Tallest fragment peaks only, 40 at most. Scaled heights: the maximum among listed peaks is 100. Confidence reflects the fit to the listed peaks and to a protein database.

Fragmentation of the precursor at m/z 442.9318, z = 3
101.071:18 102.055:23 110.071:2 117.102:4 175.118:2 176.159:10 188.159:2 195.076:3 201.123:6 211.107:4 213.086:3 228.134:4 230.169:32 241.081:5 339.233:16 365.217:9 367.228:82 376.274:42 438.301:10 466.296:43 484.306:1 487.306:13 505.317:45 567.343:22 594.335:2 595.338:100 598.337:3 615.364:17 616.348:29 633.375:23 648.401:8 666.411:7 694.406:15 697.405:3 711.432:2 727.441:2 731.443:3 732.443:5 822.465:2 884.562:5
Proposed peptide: (tmt)-HVEVQEK(tmt)
Match confidence: confident, 99%
Modified residues: a TMT 6/10/11-plex tag on the N-terminus and a TMT 6/10/11-plex tag on K7; Elemental formula: C53[13C]8H101N13[15N]2O17; Calculated monoisotopic mass: 1325.7709 Da; Mass error: +2.0 ppm; Explained intensity: 88%; Backbone bonds with an ion: 6 of 6; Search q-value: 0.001; Protein's organism: Nematostella vectensis; Neutral mass: 1325.774 Da
Ions assigned: Q immonium (101.071); E immonium (102.055); H immonium (110.071); int(VQ) (228.134); whole tag (230.169); a1+ (339.233); b1+ (367.228); y1+ (376.274); a2+ (438.301); b2+ (466.296); y2-H2O+ (487.306); y2+ (505.317); a3+ (567.343); b3+ (595.338); y3-H2O+ (615.364); y3-NH3+ (616.348); y3+ (633.375); a4+ (666.411); b4+ (694.406); y4+ (732.443); b5+ (822.465)

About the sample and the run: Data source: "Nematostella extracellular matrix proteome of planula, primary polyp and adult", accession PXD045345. Sampled organism(s): Nematostella vectensis. The sample: material: decellularized mesoglea (extracellular matrix). For digestion, trypsin was used. Acquisition instrument: Q Exactive.